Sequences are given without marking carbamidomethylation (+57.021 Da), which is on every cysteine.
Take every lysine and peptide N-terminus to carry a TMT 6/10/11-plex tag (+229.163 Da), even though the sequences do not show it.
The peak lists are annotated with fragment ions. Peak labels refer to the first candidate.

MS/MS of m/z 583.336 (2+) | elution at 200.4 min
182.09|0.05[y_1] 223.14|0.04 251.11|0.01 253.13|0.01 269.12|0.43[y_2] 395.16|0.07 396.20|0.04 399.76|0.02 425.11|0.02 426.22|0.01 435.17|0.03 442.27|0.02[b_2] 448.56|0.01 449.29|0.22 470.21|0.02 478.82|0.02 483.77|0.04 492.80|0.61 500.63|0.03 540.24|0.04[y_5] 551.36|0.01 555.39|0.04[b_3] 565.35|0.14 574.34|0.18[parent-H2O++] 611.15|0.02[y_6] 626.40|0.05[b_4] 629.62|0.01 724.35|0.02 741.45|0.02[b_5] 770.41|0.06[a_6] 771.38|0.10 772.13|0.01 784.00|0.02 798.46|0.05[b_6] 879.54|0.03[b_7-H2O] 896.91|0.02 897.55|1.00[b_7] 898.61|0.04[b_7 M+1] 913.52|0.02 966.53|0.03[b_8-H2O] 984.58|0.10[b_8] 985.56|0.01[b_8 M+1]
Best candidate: LVLADGVSY (confidence 99%)
PTMs: only the fixed ones
Monoisotopic mass: 1164.6593 Da
Share of listed intensity explained: 59%
Bond coverage: 7 of 8
Protein match: Aminopeptidase-like 1 (Npepl1, A0A8I5Y6D5)
Organism: Rattus norvegicus
Precursor neutral mass: 1164.657 Da
Cleavage: one end was not made by the enzyme
Order taken from the database: L1-V2

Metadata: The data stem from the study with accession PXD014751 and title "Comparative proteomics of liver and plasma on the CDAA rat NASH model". The biological source of the sample is Rattus norvegicus. Sample details: strain: Han Wistar (RjHan:WI); time: 12 weeks on diet; diet: CDAA and CSAA animals mixed in one TMT plex. Digestion protease: trypsin. The peptide ions were fragmented by CID; the mass spectrometer was Orbitrap Fusion Lumos. Fragment tolerance: 0.5 m/z.